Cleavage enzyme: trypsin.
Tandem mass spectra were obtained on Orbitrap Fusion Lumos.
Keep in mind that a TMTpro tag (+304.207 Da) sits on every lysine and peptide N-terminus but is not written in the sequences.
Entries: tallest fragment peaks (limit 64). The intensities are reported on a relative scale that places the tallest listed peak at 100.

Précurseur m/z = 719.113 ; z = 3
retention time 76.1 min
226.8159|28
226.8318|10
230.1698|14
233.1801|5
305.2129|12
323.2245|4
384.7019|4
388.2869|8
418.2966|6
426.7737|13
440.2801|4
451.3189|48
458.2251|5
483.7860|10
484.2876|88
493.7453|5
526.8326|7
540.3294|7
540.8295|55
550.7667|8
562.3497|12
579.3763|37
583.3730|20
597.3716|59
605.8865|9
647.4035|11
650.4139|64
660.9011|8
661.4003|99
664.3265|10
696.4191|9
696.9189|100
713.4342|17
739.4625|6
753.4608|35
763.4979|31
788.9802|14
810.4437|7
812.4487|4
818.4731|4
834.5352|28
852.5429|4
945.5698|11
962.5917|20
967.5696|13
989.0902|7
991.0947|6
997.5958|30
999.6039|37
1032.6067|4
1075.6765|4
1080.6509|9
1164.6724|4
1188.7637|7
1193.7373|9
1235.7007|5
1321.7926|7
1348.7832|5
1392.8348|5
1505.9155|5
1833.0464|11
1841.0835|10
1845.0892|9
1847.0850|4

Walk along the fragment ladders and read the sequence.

Precursor record: m/z 719.113 | charge 3+ | neutral mass 2154.317 Da.

Starting from water plus a proton (19.018), the y series reads from the C-terminus:
y1 451.3189: +432.3011 = K(+304.21)
y2 579.3763: +128.0574 = Q
y3 650.4139: +71.0376 = A
y4 763.4979: +113.0840 = L/I
y5 834.5352: +71.0373 = A
y6 962.5917: +128.0565 = Q
y7 1075.6765: +113.0848 = L/I
y8 1188.7637: +113.0872 = L/I
How far from the last y ion to MH+? 966.56 = a gap that this step does not resolve

b ions: N-terminus first, starting mass one proton (1.007):
b2 852.5429: +851.5356 = tentatively D + K(+304.21), after taking off the terminal +304.21, order unknown
b3 967.5696: +115.0267 = D
b4 1080.6509: +113.0813 = L/I
b5 1193.7373: +113.0864 = L/I
b6 1321.7926: +128.0553 = Q
b7 1392.8348: +71.0422 = A
b8 1505.9155: +113.0807 = L/I
Subtract the last b ion from the whole peptide (MH+, less water): 631.40 = a gap that this step does not resolve

Partial sequence: [851.5356]DLLQALAQK. Leu and Ile weigh the same, so both are written L.

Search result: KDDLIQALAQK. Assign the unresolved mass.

The gap of 851.5356 is [TMTpro]-K[TMTpro]D, calculated 851.536.
Its calculated mass is 2154.319 Da, and the precursor gives 2154.317.

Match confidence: confident
Peaks accounted for:
305.2129: intact tag
426.7737: b2++
451.3189: y1
484.2876: b3++
540.8295: b4++
562.3497: y2-NH3
579.3763: y2
597.3716: b5++
650.4139: y3
661.4003: b6++
696.9189: b7++
713.4342: precursor-NH3+++
753.4608: b8++
763.4979: y4
788.9802: b9++
834.5352: y5
852.5429: b2
945.5698: y6-NH3
962.5917: y6
967.5696: b3
1075.6765: y7
1080.6509: b4
1188.7637: y8
1193.7373: b5
1321.7926: b6
1392.8348: b7
1505.9155: b8